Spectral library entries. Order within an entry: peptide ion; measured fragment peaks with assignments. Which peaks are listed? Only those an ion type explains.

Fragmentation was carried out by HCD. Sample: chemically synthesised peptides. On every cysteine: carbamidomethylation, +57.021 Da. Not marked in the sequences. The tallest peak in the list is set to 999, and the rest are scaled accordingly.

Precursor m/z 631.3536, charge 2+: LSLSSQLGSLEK
129.10 22 <y1-H2O>
147.11 76 <y1>
173.13 276 <a2>
183.11 23 <b2-H2O>
201.12 451 <b2>
258.15 27 <y2-H2O>
270.14 39 <int(SLS-H2O)>
276.15 57 <y2>
288.16 40 <int(SLS)>
296.20 317 <b3-H2O>
314.21 49 <b3>
383.23 55 <b4-H2O>
387.19 46 <int(GSLE)>
389.24 35 <y3>
401.24 79 <b4>
416.22 22 <int(LSSQ)>
422.23 51 <y8-H2O++>
431.24 43 <y8++>
474.76 26 <y9++>
476.27 82 <y4>
522.29 49 <y10-H2O++>
531.30 203 <y10++>
533.29 348 <y5>
565.81 60 <y11-H2O++>
574.82 42 <y11++>
598.32 39 <b6-H2O>
616.33 45 <b6>
622.35 167 <prec-H2O++>
646.38 236 <y6>
729.41 22 <b7>
757.41 52 <y7-NH3>
774.44 138 <y7>
861.47 494 <y8>
948.50 999 <y9>
1061.58 426 <y10>
1130.60 38 <y11-H2O>
1148.62 352 <y11>
Est. probability: 0.99

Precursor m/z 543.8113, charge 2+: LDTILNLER
175.12 54 <y1>
187.14 89 <int(TI-CO)>
197.13 42 <int(TI-H2O)>
201.12 135 <a2>
215.14 78 <int(TI)>
217.08 15 <int(DT)>
229.12 343 <b2>
304.16 77 <y2>
312.16 132 <b3-H2O>
328.22 13 <int(TIL)>
330.17 304 <b3>
379.23 31 <y6++>
415.25 76 <a4>
417.25 71 <y3>
420.75 137 <y7-H2O++>
425.24 157 <b4-H2O>
429.76 116 <y7++>
443.25 117 <b4>
478.26 63 <y8-H2O++>
528.34 20 <a5>
531.29 414 <y4>
534.81 571 <prec-H2O++>
538.32 38 <b5-H2O>
556.33 34 <b5>
644.37 999 <y5>
757.46 258 <y6>
840.49 13 <y7-H2O>
858.50 500 <y7>
955.52 37 <y8-H2O>
973.53 177 <y8>
Est. probability: 0.99

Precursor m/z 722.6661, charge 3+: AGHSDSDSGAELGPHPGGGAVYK
110.07 80 <immonium H>
129.10 60 <y1-H2O>
130.09 26 <y1-NH3>
136.08 50 <immonium Y>
147.11 85 <y1>
225.10 30 <int(HS)>
238.13 21 <a3>
248.11 21 <b3-H2O>
266.12 247 <b3>
292.17 21 <y2-H2O>
310.18 117 <y2>
353.16 104 <b4>
409.24 25 <y3>
468.18 82 <b5>
491.76 104 <y10++>
507.69 27 <b11++>
520.27 110 <y11++>
555.21 47 <b6>
576.81 156 <y12++>
641.33 32 <y13++>
670.24 66 <b7>
679.98 931 <y21+++>
698.99 143 <y22+++>
700.79 35 <b15-H2O++>
705.36 51 <y15++>
709.80 211 <b15++>
716.66 999 <prec-H2O+++>
739.26 21 <b8-H2O>
748.40 226 <y8>
748.88 133 <y16++>
757.27 21 <b8>
806.39 65 <y17++>
849.91 208 <y18++>
879.38 59 <b20++>
885.33 41 <b10>
907.42 249 <y19++>
919.91 30 <b21-H2O++>
920.41 39 <b21-H2O++ M+1>
928.91 308 <b21++>
941.93 25 <y20-H2O++>
950.94 597 <y20++>
982.51 62 <y10>
1001.44 36 <b22-H2O++>
1010.44 134 <b22++>
1014.38 130 <b11>
1039.53 81 <y11>
1127.46 47 <b12>
1152.61 26 <y12>
1184.48 48 <b13>
Est. probability: 0.99

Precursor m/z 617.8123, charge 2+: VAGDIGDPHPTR
143.12 117 <a2>
171.11 174 <b2>
175.12 32 <y1>
228.13 30 <b3>
229.12 16 <int(DI)>
244.09 43 <int(AGD)>
286.14 39 <int(GDI)>
343.16 260 <b4>
357.18 80 <int(AGDI)>
373.22 285 <y3>
390.20 30 <y7++>
428.25 103 <a5>
446.73 110 <y8++>
456.24 92 <b5>
504.24 51 <y9++>
510.28 19 <y4>
513.27 36 <b6>
532.76 324 <y10++>
568.28 287 <y11++>
600.30 61 <a7>
607.33 999 <y5>
608.81 142 <prec-H2O++>
628.29 219 <b7>
722.36 59 <y6>
779.38 407 <y7>
862.40 144 <b9>
892.46 115 <y8>
1064.52 229 <y10>
Est. probability: 0.99

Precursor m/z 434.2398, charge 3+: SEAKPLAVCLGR
133.04 104 <immonium C(cam)>
158.09 38 <y1-NH3>
175.12 96 <y1>
183.15 94 <int(PL-CO)>
189.09 300 <a2>
200.14 88 <int(AK)>
211.14 80 <int(PL)>
215.11 38 <y2-NH3>
217.08 192 <b2>
232.14 208 <y2>
246.13 121 <int(CL-CO)>
253.13 59 <y4++>
260.11 31 <int(VC)>
274.12 45 <int(CL)>
282.18 165 <int(PLA)>
288.12 38 <b3>
302.67 24 <y5++>
328.20 34 <y3-NH3>
331.14 31 <int(AVC)>
339.24 41 <int(KPL)>
345.22 346 <y3>
381.25 42 <int(PLAV)>
410.28 108 <int(AKPL)>
416.21 26 <b4>
443.25 125 <y8++>
487.25 47 <y4-H2O>
488.23 87 <y4-NH3>
505.26 999 <y4>
604.32 296 <y5>
626.35 62 <b6>
669.39 29 <a7>
675.36 230 <y6>
679.38 31 <b7-H2O>
697.39 282 <b7>
788.45 77 <y7>
796.46 41 <b8>
885.50 270 <y8>
Est. probability: 0.99

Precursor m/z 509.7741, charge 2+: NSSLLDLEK
129.10 19 <y1-H2O>
130.09 13 <y1-NH3>
147.11 82 <y1>
157.06 105 <int(SS-H2O)>
173.13 21 <int(SL-CO)>
174.09 409 <a2>
175.07 38 <int(SS)>
184.07 49 <b2-H2O>
185.06 24 <b2-NH3>
201.12 28 <int(SL)>
202.08 600 <b2>
258.14 17 <y2-H2O>
271.10 132 <b3-H2O>
272.09 36 <b3-NH3>
276.16 64 <y2>
289.11 64 <b3>
365.72 29 <y6++>
384.19 96 <b4-H2O>
385.17 34 <b4-NH3>
389.24 98 <y3>
400.23 78 <y7-H2O++>
402.20 28 <b4>
409.24 19 <y7++>
429.23 13 <int(SLLD)>
443.75 51 <y8-H2O++>
452.75 62 <y8++>
471.24 16 <int(LDLE)>
486.26 16 <y4-H2O>
498.26 19 <b5-NH3>
500.77 617 <prec-H2O++>
501.26 543 <prec-NH3++>
504.27 276 <y4>
515.28 14 <b5>
617.35 558 <y5>
730.43 466 <y6>
799.46 48 <y7-H2O>
817.47 999 <y7>
886.49 34 <y8-H2O>
904.50 180 <y8>
Est. probability: 0.99